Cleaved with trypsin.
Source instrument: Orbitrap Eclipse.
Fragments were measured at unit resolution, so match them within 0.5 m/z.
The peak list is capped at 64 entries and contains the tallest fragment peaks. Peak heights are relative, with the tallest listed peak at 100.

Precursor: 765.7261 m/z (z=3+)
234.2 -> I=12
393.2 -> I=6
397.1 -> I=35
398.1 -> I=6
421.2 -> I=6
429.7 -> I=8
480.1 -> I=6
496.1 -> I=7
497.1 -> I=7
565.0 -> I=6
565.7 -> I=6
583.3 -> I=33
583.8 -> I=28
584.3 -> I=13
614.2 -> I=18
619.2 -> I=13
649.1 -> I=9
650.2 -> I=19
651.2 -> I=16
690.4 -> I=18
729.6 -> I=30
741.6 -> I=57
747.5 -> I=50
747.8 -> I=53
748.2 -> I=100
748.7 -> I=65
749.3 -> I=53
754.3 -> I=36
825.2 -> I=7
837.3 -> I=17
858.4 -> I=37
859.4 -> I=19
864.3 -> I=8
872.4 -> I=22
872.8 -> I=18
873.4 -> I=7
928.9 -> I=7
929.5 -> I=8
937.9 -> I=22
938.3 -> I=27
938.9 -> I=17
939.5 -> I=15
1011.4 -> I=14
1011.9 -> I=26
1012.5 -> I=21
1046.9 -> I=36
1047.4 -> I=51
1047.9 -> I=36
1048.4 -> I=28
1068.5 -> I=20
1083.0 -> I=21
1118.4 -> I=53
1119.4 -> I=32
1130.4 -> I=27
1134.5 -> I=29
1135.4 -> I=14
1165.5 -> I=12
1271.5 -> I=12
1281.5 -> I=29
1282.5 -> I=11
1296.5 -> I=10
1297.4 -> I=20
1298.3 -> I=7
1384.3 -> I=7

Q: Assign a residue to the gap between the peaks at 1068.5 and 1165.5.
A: The step is 97.0; proline (P) has residue mass 97.1 and matches it.

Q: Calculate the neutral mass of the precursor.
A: In daltons, 2294.156, from (m/z − 1.00728) × 3.

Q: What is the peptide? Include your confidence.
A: MAAFMALQHEPPLPIWSLDK
Match probability: 0.99

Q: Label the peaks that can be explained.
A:
1047.4	y18++
858.4	y7+
583.3	y10++
938.3	y16++
1130.4	b10+
1011.9	y17++
872.4	y15++
1083.0	y19++
1068.5	y9+
859.4	y7+ 13C
614.2	b11++
837.3	y14++
1165.5	y10+
864.3	b8+
429.7	y7++
928.9	y16-H2O++
393.2	a4+
421.2	b4+
565.7	b10++

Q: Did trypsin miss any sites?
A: None present.

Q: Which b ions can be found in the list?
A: b4, b8, b10 and b11.

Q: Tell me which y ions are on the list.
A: y7, y9, y10, y14, y15, y16, y17, y18 and y19.